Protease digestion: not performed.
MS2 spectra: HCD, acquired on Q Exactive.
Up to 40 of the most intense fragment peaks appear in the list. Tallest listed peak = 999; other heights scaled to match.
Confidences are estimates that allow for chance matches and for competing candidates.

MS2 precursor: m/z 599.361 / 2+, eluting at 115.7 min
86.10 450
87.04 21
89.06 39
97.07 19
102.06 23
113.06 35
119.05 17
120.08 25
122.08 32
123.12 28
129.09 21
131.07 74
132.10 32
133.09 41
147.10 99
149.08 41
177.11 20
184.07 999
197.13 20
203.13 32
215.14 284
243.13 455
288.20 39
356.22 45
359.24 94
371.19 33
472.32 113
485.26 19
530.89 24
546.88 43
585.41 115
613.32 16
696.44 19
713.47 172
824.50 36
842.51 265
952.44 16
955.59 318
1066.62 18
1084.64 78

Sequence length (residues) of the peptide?
Length: 10 residues.

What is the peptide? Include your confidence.
IEIEQLLARL
Probability correct: 0.99

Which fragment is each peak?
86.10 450 imm. L/I
87.04 21 unknown
89.06 39 unknown
97.07 19 unknown
102.06 23 imm. E
113.06 35 unknown
119.05 17 unknown
120.08 25 unknown
122.08 32 unknown
123.12 28 unknown
129.09 21 unknown
131.07 74 unknown
132.10 32 y1+
133.09 41 unknown
147.10 99 unknown
149.08 41 unknown
177.11 20 unknown
184.07 999 unknown
197.13 20 unknown
203.13 32 unknown
215.14 284 a2+
243.13 455 b2+
288.20 39 y2+
356.22 45 b3+
359.24 94 y3+
371.19 33 internal IEQ
472.32 113 y4+
485.26 19 b4+
530.89 24 unknown
546.88 43 unknown
585.41 115 y5+
613.32 16 b5+
696.44 19 y6-NH3+
713.47 172 y6+
824.50 36 y7-H2O+
842.51 265 y7+
952.44 16 unknown
955.59 318 y8+
1066.62 18 b9+
1084.64 78 y9+

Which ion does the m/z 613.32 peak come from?
Identity of m/z 613.32: b5+ - the first 5 residues (IEIEQ), charge 1+.

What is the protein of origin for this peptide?
Golgi SNAP receptor complex member 1 (GOSR1, O95249), residues 72 to 81.